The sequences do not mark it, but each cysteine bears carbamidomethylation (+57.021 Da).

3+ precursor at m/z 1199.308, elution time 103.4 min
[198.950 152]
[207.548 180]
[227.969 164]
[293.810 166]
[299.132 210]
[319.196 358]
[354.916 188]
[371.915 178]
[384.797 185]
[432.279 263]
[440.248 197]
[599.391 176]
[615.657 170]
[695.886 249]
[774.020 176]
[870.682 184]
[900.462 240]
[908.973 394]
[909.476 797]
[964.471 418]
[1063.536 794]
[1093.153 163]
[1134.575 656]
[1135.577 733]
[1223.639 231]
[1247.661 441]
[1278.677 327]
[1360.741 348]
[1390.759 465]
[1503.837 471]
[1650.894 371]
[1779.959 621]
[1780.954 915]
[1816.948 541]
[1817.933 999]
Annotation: y3 +TAK 319.196, y4 +I 432.279, y9 964.471, y10 +V 1063.536, y11 +A 1134.575, y12 +L 1247.661, y13 +L 1360.741, y18 1816.948, y18++ 908.973, b14 1390.759, b14++ 695.886, b15 +L 1503.837, b16 +F 1650.894, b17 +E 1779.959, y18-NH3++ 900.462, b5-H2O 440.248, internal-PSN 299.132, y18++ 13C 909.476, y11 13C 1135.577, b17 13C 1780.954
Possible identities:
  GITSVVPSHQATVLLFEPSNGTLLAVM(ox)DGNVITAK | 90%
Calculated monoisotopic mass: 3594.8967 Da
Share of listed intensity explained: 72%
Bond coverage: 11 of 34
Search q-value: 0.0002
Protein match: Ketimine reductase mu-crystallin (CRYM, Q14894)
Protein's organism: Homo sapiens
Measured neutral mass: 3594.902 Da

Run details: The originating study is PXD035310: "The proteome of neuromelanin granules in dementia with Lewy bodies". In terms of species, the sample is from Homo sapiens. Digested with trypsin. The measurements used Orbitrap Fusion Lumos as the mass spectrometer and HCD for fragmentation.